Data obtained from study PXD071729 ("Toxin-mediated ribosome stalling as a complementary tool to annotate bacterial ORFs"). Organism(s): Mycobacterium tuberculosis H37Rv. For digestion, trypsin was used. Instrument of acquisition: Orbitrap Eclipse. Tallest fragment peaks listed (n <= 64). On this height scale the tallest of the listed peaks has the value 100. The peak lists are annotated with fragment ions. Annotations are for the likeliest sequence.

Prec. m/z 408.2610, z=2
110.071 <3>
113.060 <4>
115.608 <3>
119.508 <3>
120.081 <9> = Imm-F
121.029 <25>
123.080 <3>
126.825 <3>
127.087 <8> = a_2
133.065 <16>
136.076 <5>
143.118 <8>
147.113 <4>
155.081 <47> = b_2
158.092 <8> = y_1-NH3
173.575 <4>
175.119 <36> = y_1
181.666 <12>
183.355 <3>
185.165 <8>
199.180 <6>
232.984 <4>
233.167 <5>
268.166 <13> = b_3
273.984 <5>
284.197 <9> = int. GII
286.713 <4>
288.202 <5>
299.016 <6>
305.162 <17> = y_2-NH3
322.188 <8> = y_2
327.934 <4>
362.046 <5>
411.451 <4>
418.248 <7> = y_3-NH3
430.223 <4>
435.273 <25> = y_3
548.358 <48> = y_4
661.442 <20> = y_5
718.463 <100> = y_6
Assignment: PGIILFR
Posterior probability: 99%
Modified residues: none | Monoisotopic mass: 814.5065 Da | Mass error: +1.1 ppm | Explained intensity: 70% | Bond coverage: 6 of 6 | Protein match: Probable monoacyl phosphatidylinositol tetramannoside-binding protein LpqW (lpqW, P9WGU7) | Protein positions: 252-258 | Species: Mycobacterium tuberculosis | Observed mass: 814.507 Da | Order not shown by the fragments: none